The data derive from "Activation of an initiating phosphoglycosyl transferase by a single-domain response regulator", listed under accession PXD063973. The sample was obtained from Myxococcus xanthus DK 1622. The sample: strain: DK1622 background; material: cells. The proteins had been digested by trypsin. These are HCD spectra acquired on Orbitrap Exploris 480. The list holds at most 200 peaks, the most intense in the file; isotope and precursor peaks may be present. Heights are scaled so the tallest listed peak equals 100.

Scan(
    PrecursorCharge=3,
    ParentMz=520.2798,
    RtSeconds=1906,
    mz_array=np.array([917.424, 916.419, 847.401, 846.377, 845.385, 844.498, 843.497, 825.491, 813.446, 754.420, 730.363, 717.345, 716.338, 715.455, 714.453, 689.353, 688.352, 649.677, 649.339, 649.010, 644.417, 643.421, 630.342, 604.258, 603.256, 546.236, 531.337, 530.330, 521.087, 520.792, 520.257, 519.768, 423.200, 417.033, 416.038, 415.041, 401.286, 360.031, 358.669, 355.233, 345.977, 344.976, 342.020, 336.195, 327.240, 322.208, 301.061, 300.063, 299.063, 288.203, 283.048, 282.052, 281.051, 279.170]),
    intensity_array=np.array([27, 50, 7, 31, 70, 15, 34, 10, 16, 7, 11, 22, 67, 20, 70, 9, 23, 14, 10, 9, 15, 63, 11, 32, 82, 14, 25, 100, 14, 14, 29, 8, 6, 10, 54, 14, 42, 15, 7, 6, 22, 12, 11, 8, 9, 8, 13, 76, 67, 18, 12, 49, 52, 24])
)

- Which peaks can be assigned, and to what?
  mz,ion
288.203,y2
322.208,y5^2+
358.669,b6^2+
401.286,y3
423.200,b7^2+
530.330,y4
531.337,y4 isotope
546.236,b4
603.256,b5
604.258,b5 isotope
643.421,y5
714.453,y6
715.455,y6 isotope
716.338,b6
717.345,b6 isotope
825.491,y7-H2O
843.497,y7
844.498,y7 isotope
845.385,b7
916.419,b8
917.424,b8 isotope

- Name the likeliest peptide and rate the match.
  RMEEGLEALELLR, 0.99

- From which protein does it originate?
  Vegetative protein (MXAN_7355, Q1CVW0), residues 28 to 40.

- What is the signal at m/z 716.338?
  m/z: 716.338 | Ion: b6 | Description: the first 6 residues (RMEEGL), charge 1+

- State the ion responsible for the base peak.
  The m/z 530.330 peak is y4, meaning the last 4 residues (ELLR), charge 1+.